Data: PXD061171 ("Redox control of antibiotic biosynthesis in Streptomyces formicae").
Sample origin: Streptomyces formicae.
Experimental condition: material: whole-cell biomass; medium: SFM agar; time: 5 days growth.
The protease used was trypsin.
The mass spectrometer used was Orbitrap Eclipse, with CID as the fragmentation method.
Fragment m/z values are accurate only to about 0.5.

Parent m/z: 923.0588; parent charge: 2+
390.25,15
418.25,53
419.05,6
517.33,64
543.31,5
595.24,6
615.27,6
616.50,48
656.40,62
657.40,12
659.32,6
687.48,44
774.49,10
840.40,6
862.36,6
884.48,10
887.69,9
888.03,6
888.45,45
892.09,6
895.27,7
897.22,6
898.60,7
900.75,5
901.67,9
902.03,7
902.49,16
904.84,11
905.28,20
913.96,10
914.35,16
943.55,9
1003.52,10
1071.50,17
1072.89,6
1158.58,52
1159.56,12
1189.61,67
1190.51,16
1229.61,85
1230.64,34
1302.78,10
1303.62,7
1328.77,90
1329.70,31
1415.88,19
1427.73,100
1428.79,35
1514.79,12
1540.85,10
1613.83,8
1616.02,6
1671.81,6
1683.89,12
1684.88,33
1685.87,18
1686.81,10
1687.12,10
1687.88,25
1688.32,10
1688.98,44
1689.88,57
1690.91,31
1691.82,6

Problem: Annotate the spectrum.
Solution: 390.25 is a1, 418.25 is b1, 419.05 is b1 isotope, 517.33 is b2, 543.31 is y5, 615.27 is y12^2, 616.50 is b3, 656.40 is y6, 657.40 is y6 isotope, 659.32 is a4, 687.48 is b4, 774.49 is b5, 884.48 is b6-H2O, 902.49 is b6, 914.35 is precursor-H2O^2, 943.55 is y9, 1003.52 is b7, 1071.50 is y10, 1158.58 is y11, 1159.56 is y11 isotope, 1189.61 is b9, 1190.51 is b9 isotope, 1229.61 is y12, 1230.64 is y12 isotope, 1302.78 is b10, 1303.62 is b10 isotope, 1328.77 is y13, 1329.70 is y13 isotope, 1415.88 is b11, 1427.73 is y14, 1428.79 is y14 isotope, 1514.79 is b12, 1613.83 is b13

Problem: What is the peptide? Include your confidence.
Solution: (tmtpro)-LVVASQTADLLVVGR
Estimated probability: 0.99

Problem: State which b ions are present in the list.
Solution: b1, b2, b3, b4, b5, b6, b7, b9, b10, b11, b12 and b13.

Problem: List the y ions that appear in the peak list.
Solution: y5, y6, y9, y10, y11, y12, y13 and y14.

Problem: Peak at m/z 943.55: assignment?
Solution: m/z: 943.55 | Ion: y9 | Description: the last 9 residues (TADLLVVGR), charge 1+